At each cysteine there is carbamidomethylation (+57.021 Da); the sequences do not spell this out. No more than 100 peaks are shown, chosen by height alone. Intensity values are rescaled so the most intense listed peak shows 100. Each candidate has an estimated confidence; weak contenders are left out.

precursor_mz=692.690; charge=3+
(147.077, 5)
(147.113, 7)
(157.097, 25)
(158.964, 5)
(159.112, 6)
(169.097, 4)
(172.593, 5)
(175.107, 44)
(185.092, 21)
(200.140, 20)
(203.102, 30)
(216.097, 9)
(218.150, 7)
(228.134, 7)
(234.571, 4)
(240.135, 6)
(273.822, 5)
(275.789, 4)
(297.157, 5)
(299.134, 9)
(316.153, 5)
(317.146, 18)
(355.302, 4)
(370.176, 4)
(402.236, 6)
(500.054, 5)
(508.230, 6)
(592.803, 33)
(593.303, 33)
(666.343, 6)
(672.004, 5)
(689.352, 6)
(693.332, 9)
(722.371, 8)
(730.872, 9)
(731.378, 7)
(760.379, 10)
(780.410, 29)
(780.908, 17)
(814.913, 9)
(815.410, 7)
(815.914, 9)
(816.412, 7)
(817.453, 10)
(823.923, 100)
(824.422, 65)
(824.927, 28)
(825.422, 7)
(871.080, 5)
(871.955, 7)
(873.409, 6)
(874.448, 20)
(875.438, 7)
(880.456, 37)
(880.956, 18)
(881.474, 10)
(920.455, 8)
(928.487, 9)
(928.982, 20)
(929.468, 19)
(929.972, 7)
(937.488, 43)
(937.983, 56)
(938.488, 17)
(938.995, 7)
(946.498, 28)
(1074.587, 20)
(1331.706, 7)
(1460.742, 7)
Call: TTNLSVEEQKEKERGEAK
Reliability: near certain, 99%
Not ruled out: nothing close
PTMs: none
Elemental formula: C85H146N26O34
Intensity explained: 76%
Bond coverage: 12 of 17
Taxon: Homo sapiens
Order taken from the database: E8-Q9, E13-E16
Peak annotations: 147.11: y1, 175.11: a2, 185.09: b2-H2O, 200.14: y2-H2O, 203.10: b2, 216.10: int. TN, 218.15: y2, 228.13: int. NL, 299.13: b3-H2O, 316.15: int. SVE, 317.15: b3, 666.34: y11++, 689.35: y6, 722.37: y12-NH3++, 730.87: y12++, 731.38: y12++ 13C, 780.41: y13++, 780.91: y13++ 13C, 814.91: y14-H2O++, 815.41: y14-H2O++ 13C, 815.91: y14-H2O++ 13C2, 816.41: y14-H2O++ 13C3, 817.45: y7, 823.92: y14++, 824.42: y14++ 13C, 824.93: y14++ 13C2, 825.42: y14++ 13C3, 871.96: y15-NH3++, 880.46: y15++, 880.96: y15++ 13C, 928.49: y8-H2O, 928.98: y16-NH3++, 929.47: y8-NH3, 937.49: y16++, 937.98: y16++ 13C, 938.49: y16++ 13C2, 939.00: y16++ 13C3, 946.50: y8, 1074.59: y9, 1331.71: y11, 1460.74: y12

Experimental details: Sample source (organism): Homo sapiens. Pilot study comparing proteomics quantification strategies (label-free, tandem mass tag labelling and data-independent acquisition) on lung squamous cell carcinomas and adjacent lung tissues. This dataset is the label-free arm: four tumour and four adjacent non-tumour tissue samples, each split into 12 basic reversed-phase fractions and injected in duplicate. Enzymatic digestion was performed using trypsin. Dissociation method: HCD.